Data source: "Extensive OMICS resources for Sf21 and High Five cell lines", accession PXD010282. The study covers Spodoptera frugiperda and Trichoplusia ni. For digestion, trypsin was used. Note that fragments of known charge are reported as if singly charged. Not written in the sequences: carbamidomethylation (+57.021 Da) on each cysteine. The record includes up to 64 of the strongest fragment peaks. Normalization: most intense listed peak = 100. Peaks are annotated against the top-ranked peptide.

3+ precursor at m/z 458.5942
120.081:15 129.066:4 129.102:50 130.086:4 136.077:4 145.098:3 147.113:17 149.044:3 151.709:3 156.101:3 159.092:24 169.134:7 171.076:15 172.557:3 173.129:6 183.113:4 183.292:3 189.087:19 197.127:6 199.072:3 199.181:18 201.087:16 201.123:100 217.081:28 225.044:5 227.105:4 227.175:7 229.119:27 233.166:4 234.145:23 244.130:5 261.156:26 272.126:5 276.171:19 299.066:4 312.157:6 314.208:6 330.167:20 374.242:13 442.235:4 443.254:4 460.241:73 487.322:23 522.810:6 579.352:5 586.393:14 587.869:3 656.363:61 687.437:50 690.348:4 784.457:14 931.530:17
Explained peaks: 120.08 is imm F, 129.10 is y1-H2O, 130.09 is y1-NH3, 147.11 is y1, 189.09 is a2, 199.07 is b2-H2O, 217.08 is b2, 234.15 is y2, 312.16 is b3-H2O, 330.17 is b3, 374.24 is LIF internal, 442.24 is y4-H2O, 443.25 is b4, 460.24 is y4, 522.81 is y9 2+, 579.35 is y10 2+, 656.36 is y6, 784.46 is y7, 931.53 is y8
Match: TDLIFKPVPESK
Probability correct: 0.99
Elemental formula: C64H104N14O19 | Precursor error: +0.4 ppm | Share of listed intensity explained: 47% | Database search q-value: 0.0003 | Order not fixed by the main ion series: T1-D2, P7-V8, P9-E10